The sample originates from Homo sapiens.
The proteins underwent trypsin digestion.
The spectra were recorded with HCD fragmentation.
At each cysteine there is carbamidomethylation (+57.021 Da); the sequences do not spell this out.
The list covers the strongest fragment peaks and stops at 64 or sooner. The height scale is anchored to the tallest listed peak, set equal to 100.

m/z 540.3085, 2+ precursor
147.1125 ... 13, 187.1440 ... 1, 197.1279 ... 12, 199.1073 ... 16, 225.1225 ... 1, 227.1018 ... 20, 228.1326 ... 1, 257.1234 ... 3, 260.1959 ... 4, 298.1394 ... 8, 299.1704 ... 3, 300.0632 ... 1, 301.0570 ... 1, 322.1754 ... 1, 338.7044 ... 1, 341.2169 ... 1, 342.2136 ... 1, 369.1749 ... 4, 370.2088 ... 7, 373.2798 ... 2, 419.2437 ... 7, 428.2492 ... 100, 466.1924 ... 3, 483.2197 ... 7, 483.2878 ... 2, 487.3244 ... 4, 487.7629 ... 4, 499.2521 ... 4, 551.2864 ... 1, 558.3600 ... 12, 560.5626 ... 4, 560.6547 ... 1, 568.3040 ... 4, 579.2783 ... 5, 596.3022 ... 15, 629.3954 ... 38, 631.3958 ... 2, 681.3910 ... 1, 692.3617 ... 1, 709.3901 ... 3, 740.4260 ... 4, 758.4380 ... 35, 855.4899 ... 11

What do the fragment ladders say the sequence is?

The neutral mass of the precursor (m/z 540.3085, 2+) is 1078.602 Da.

The y-ion series, read from the C-terminus, with a start of 19.018 (water plus a proton):
y1 147.1125: +128.0947 = K
y2 260.1959: +113.0834 = L/I
y3 373.2798: +113.0839 = L/I
y4 487.3244: +114.0446 = N
y5 558.3600: +71.0356 = A
y6 629.3954: +71.0354 = A
y7 758.4380: +129.0426 = E
y8 855.4899: +97.0519 = P
Going from the last y ion to the whole peptide (MH+): 224.12 = a gap of unknown composition

Here is the b series, read from the N-terminus and starting from a proton (1.007):
b(n) 225.1225: +224.1152 = a gap of unknown composition
b(n) 322.1754: +97.0529 = P

Together the steps give (224.1152 Da)PEAANLLK, with each open stretch written as its mass. L is written for L/I.

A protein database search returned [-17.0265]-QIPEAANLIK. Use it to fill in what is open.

[-17.0265]-QI accounts for the 224.1152 gap (calc. 224.116).
The peptide's calculated mass is 1078.602 Da.

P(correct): 0.99
Labelled peaks:
147.1125: y1
197.1279: a2
199.1073: PE-CO internal
225.1225: b2
227.1018: PE internal
228.1326: NL internal
257.1234: AAN internal
260.1959: y2
298.1394: PEA internal
299.1704: ANL internal
322.1754: b3
341.2169: NLI internal
369.1749: PEAA internal
370.2088: AANL internal
373.2798: y3
419.2437: y8-H2O 2+
428.2492: y8 2+
483.2197: PEAAN internal
487.3244: y4
558.3600: y5
596.3022: PEAANL internal
629.3954: y6
740.4260: y7-H2O
758.4380: y7
855.4899: y8